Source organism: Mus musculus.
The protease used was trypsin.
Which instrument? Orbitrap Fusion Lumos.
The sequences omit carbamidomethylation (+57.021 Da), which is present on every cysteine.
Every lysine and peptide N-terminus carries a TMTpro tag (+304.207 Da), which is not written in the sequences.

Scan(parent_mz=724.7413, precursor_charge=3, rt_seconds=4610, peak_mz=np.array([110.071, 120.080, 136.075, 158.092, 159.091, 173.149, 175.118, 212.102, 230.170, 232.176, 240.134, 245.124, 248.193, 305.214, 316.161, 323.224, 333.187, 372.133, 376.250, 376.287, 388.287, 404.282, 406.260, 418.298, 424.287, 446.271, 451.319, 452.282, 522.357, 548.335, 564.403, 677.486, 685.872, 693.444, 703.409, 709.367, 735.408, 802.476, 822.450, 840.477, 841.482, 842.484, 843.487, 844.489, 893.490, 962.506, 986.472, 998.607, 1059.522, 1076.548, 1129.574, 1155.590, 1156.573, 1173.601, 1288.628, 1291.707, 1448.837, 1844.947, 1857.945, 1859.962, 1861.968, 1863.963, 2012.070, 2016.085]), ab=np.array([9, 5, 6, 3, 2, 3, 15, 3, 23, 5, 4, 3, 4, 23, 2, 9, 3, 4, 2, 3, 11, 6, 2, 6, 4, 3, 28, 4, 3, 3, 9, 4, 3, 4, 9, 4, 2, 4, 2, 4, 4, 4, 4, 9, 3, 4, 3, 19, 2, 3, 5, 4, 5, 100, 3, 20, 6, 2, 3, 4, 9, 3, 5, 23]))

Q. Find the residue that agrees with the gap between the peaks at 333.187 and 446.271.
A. Observed 113.084, residue mass 113.084, matched to leucine or isoleucine (L/I).

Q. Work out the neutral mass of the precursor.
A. Evaluating 3 × (m/z − 1.00728) gives 2171.202 Da.

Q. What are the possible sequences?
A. {"FKDPNCVGTVLASR": 0.99}

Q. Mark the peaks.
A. 120.080 Imm-F, 158.092 y(1)-NH3, 175.118 y(1), 245.124 y(2)-NH3, 305.214 tag ion, 316.161 y(3)-NH3, 333.187 y(3), 372.133 int. PNC, 424.287 a(1), 446.271 y(4), 452.282 b(1), 685.872 b(6)^2, 703.409 y(7), 735.408 b(7)^2, 802.476 y(8), 962.506 y(9), 1059.522 y(10)-NH3, 1076.548 y(10), 1155.590 y(11)-H2O, 1156.573 y(11)-NH3, 1173.601 y(11), 1288.628 y(12)

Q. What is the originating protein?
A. DAZ-associated protein 1 (Dazap1, Q9JII5), residues 58 to 71.

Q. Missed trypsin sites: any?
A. Missed cleavage count: 1; located after K2.